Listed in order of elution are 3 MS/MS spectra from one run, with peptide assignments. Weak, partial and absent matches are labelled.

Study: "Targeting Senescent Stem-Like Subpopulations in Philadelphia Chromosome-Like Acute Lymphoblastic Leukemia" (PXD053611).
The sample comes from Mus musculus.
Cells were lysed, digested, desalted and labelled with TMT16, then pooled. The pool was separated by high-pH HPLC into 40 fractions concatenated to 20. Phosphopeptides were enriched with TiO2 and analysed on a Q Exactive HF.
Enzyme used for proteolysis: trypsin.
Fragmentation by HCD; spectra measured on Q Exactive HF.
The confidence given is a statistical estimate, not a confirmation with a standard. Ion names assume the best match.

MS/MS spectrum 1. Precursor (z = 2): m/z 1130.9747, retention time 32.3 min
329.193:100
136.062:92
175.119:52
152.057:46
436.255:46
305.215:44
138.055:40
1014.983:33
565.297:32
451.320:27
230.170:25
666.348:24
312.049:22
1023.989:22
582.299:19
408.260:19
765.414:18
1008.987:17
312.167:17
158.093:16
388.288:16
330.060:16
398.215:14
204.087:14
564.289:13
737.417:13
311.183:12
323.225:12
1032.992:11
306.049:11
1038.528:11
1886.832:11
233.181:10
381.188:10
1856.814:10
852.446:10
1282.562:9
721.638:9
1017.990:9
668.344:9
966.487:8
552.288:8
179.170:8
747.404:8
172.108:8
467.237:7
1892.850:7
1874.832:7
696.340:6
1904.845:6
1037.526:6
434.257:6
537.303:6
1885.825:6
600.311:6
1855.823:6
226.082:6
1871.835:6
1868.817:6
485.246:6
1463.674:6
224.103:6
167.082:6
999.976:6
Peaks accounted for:
158.09  y1-NH3
175.12  y1
305.22  tag ion
311.18  y3-H2O
312.17  y3-NH3
329.19  y3
398.22  y4-H3PO4
408.26  a1
436.26  b1
485.25  y5-H3PO4
537.30  a2
565.30  b2
582.30  y6-H3PO4
666.35  b3
696.34  y7-H3PO4
737.42  a4
747.40  b4-H2O
765.41  b4
852.45  b5
966.49  b6
1037.53  b7
1038.53  b7 isotope
Hits:
1) (tmtpro)-METVSNAS(ph)SSSNPSS(ph)PGR with an M+2 precursor	30%
2) (tmtpro)-METVSNASS(ph)SSNPSS(ph)PGR with an M+2 precursor	25%
3) (tmtpro)-METVSNASSSS(ph)NPSS(ph)PGR with an M+2 precursor	20%
4) (tmtpro)-METVSNASSS(ph)SNPSS(ph)PGR with an M+2 precursor	15%
The fragments leave the site open.

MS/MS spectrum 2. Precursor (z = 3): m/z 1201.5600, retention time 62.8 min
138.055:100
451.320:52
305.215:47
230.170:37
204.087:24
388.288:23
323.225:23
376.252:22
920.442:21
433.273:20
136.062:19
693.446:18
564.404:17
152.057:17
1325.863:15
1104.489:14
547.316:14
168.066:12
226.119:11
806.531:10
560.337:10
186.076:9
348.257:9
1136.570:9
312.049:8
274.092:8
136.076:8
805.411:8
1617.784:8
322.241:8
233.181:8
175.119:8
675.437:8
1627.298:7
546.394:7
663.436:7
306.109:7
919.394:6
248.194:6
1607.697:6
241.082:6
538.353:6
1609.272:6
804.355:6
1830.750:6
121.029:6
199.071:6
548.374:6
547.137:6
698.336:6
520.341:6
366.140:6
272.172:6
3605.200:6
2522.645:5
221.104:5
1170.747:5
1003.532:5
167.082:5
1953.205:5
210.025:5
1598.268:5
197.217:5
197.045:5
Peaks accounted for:
136.08  Y immonium
305.22  tag ion
433.27  b1
451.32  y1
546.39  y2-H2O
547.32  b2
564.40  y2
663.44  y6++
675.44  y3-H2O
693.45  y3
805.41  b5
806.53  y4
920.44  b6
1104.49  b8-H3PO4
1325.86  y6
Hits:
1) (tmtpro)-QNGSNDS(ph)DRYS(ph)DNDEDSK(tmtpro)IELK(tmtpro) with an M+1 precursor	50%
2) (tmtpro)-QNGSNDS(ph)DRY(ph)SDNDEDSK(tmtpro)IELK(tmtpro) with an M+1 precursor	30%
3) (tmtpro)-QNGSNDSDRY(ph)S(ph)DNDEDSK(tmtpro)IELK(tmtpro) with an M+1 precursor	10%
The fragments leave the site open.

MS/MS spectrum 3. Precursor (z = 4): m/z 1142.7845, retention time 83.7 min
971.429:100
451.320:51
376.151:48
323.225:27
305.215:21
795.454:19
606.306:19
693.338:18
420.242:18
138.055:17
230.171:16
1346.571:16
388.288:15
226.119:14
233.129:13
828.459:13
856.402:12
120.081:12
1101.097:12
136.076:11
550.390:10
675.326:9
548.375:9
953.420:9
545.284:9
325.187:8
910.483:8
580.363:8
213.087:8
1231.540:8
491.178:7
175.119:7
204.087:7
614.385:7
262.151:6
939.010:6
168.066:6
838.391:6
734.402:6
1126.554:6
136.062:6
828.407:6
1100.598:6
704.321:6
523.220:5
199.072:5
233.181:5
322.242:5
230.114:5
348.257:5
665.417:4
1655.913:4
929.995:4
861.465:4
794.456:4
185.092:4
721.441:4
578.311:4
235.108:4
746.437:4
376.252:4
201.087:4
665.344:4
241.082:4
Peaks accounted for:
120.08  F immonium
136.08  Y immonium
185.09  internal DP-CO
201.09  internal EA
213.09  internal DP
226.12  internal PQ
230.11  internal TQ
235.11  internal FS
305.22  tag ion
325.19  internal PQV
376.15  internal YDP
420.24  b1
451.32  y1
491.18  internal DPYD
523.22  internal PYDF
578.31  a3
580.36  y2
606.31  b3
665.34  a4
675.33  b4-H2O
693.34  b4
746.44  internal PK(tmtpro)TD
795.45  y4
828.41  a5
828.46  y9++
838.39  b5-H2O
856.40  b5
861.47  internal PK(tmtpro)TDD
910.48  y5
953.42  b6-H2O
971.43  b6
1100.60  y14-H3PO4++
1101.10  y14-H3PO4++ isotope
1126.55  y7
1231.54  b8
1346.57  b9
1655.91  y9
Hits:
1) (tmtpro)-DGESYDPYDFSEAETQMPQVHT(ph)PK(tmtpro)TDDSQEK(tmtpro) with an M+1 precursor	80%
2) (tmtpro)-DGESYDPYDFS(ph)EAETQMPQVHTPK(tmtpro)TDDSQEK(tmtpro) with an M+1 precursor	5%
The fragments leave the site open.